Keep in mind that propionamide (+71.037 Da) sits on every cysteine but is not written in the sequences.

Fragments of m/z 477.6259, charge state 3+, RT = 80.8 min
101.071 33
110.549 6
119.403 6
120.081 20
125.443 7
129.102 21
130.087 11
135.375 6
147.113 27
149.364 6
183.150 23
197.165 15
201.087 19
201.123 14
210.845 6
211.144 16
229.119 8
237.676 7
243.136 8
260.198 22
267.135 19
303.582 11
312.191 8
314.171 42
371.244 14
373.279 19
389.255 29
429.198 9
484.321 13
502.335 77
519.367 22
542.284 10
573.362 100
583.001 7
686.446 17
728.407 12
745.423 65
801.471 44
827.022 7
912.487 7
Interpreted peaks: {"147.11": "y1 +K", "260.20": "y2 +I", "373.28": "y3 +L", "573.36": "y5 +AE", "686.45": "y6 +I", "801.47": "y7 +D", "389.26": "b3 +KFL", "502.34": "b4 +L", "745.42": "b6 +QD", "129.10": "y1-H2O", "130.09": "y1-NH3", "371.24": "b3-H2O", "728.41": "b6-NH3", "201.09": "AE internal", "201.12": "DI-CO internal", "229.12": "DI internal", "243.14": "EL internal", "314.17": "IAE internal", "429.20": "DIAE internal", "101.07": "immonium Q", "120.08": "immonium F"}
Match: KFLLQDIAELIK (confident, 99%)
Chemical formula: C68H115N15O18
Share of listed intensity explained: 75%
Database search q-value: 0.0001
From protein: NAD-dependent protein deacetylase (SIRT3, G5E521)
Observed mass: 1429.856 Da
Order taken from the database: K1-L3, A8-E9

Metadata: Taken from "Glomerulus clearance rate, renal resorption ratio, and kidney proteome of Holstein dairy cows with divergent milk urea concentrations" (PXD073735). Organism(s): Bos taurus. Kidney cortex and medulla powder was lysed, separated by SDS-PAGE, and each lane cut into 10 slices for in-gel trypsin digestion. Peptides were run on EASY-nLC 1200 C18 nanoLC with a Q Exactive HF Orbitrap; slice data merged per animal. Conditions of this sample: strain: German Holstein; material: kidney cortex and medulla; medium: total mixed ration, 15% crude protein. Cleavage enzyme: trypsin. The instrument was Q Exactive HF.